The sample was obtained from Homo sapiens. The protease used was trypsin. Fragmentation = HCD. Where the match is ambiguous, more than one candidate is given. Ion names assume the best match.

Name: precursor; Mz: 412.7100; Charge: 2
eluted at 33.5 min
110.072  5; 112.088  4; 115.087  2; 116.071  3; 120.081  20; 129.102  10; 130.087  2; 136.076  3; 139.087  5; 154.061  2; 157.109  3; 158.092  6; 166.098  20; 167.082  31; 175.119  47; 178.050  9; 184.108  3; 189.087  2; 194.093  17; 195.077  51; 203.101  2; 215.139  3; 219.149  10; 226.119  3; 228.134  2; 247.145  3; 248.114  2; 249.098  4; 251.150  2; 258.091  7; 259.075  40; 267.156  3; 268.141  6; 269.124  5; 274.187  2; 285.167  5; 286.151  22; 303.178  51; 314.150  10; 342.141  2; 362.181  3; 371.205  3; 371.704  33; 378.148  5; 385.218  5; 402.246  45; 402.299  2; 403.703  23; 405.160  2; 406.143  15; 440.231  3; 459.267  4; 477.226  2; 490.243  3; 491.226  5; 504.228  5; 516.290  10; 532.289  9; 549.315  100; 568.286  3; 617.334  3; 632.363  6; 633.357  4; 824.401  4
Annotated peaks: Imm-R-NH3 112.09 | Imm-F 120.08 | y(1)-H2O 157.11 | y(1)-NH3 158.09 | y(1) 175.12 | FV-CO internal 219.15 | VQ internal 228.13 | FV internal 247.15 | b(2)-H2O 258.09 | b(2)-NH3 259.08 | y(2)-H2O 285.17 | y(2)-NH3 286.15 | y(2) 303.18 | y(3)-NH3 385.22 | y(3) 402.25 | prec-H2O++ 403.70 | b(3)-H2O 405.16 | b(3)-NH3 406.14 | b(4)-H2O 504.23 | y(4)-NH3 532.29 | y(4) 549.32
ID: QM(+15.99)FVQR, 99%
Modified residues: oxidation on M2 | Molecular formula: C35H57N11O10S | Intensity explained: 59% | Backbone bonds with an ion: 4 of 5 | Neutral mass: 823.405 Da | Order taken from the database: Q1-M2